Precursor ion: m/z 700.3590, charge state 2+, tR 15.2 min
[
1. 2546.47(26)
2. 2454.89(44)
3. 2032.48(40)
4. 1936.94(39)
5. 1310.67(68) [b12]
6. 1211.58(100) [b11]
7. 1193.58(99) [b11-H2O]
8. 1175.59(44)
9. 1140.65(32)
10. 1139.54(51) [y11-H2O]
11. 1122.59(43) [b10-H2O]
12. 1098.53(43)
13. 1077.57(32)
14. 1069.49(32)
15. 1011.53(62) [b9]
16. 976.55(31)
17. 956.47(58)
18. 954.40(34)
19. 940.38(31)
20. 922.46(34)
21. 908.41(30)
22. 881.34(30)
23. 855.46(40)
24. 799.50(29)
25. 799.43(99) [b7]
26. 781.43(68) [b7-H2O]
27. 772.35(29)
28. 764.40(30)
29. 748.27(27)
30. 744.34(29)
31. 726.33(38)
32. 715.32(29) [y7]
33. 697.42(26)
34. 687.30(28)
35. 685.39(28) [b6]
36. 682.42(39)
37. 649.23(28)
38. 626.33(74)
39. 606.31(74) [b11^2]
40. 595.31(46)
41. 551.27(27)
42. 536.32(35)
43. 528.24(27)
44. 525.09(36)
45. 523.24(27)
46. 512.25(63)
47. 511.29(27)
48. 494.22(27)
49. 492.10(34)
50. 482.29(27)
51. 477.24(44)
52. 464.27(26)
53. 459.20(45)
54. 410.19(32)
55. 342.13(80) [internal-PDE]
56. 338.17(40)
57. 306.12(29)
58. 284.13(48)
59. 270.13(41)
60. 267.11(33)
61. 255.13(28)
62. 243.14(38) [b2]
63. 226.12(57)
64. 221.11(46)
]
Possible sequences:
  ELNKSINPDEAVA 99%
Molecular formula: C59H98N16O23
Calculated mass: 1398.6991 Da
Matched intensity: 31%
Bond coverage: 6 of 12
Observed mass: 1398.703 Da
Residues the ladder does not order: E1-L2, N3-I6, P8-D9, E10-A11

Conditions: Organism(s): Homo sapiens. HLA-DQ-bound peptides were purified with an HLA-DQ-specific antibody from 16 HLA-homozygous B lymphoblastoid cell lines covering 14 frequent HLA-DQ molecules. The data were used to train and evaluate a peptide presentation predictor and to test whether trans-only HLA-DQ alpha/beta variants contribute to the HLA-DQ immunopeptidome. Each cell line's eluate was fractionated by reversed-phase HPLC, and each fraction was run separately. Recorded for this sample: run type: fraction series; strain: IHW09060; material: HLA-homozygous B lymphoblastoid cells; medium: RPMI with 15% fetal bovine serum and sodium pyruvate; extract: HLA-DQ-bound peptides (SPVL3 antibody affinity eluate); fraction: RP-HPLC fraction 18. Digestion protocol: none (no protease). Spectra from TripleTOF 5600.